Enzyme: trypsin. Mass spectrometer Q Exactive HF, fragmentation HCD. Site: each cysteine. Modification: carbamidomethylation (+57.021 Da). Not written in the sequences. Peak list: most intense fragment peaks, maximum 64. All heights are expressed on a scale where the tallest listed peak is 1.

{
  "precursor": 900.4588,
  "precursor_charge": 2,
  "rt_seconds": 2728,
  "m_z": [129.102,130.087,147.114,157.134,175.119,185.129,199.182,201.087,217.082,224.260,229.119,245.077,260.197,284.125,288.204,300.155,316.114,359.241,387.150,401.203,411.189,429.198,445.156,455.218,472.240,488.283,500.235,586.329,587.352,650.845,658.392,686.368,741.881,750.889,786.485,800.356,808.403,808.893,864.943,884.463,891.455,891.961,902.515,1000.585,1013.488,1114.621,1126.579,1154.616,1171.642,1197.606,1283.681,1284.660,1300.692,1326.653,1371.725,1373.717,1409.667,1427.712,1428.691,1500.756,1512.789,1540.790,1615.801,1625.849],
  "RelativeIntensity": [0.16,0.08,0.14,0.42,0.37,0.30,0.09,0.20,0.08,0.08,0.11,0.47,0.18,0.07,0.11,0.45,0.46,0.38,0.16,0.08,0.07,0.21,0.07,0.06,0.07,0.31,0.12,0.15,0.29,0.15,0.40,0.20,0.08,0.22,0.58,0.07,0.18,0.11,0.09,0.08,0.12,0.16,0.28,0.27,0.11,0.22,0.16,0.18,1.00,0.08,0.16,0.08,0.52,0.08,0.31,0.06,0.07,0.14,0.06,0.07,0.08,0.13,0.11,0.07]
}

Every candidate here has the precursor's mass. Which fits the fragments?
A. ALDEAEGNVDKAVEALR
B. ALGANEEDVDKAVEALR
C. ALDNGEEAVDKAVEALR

A
The b and y ions that match come to 25 for A, 14 for B and 16 for C.

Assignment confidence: confident, 99%
Assignments: a2 = 157.134 | y1 = 175.119 | b2 = 185.129 | internal EA = 201.087 | internal DE-CO = 217.082 | internal LD = 229.119 | internal DE = 245.077 | y2 = 288.204 | b3 = 300.155 | internal DEA = 316.114 | y3 = 359.241 | internal EAEG = 387.150 | a4 = 401.203 | b4-H2O = 411.189 | b4 = 429.198 | internal DEAE = 445.156 | a5 = 472.240 | y4 = 488.283 | b5 = 500.235 | y11^2+ = 586.329 | y5 = 587.352 | y12^2+ = 650.845 | y6 = 658.392 | y13^2+ = 686.368 | y14-H2O^2+ = 741.881 | y14^2+ = 750.889 | y7 = 786.485 | b8 = 800.356 | y15^2+ = 808.403 | y16^2+ = 864.943 | precursor-H2O^2+ = 891.455 | precursor-NH3^2+ = 891.961 | y9 = 1000.585 | y10 = 1114.621 | y11-NH3 = 1154.616 | y11 = 1171.642 | y12-NH3 = 1283.681 | y12 = 1300.692 | y13 = 1371.725 | y14 = 1500.756 | y15 = 1615.801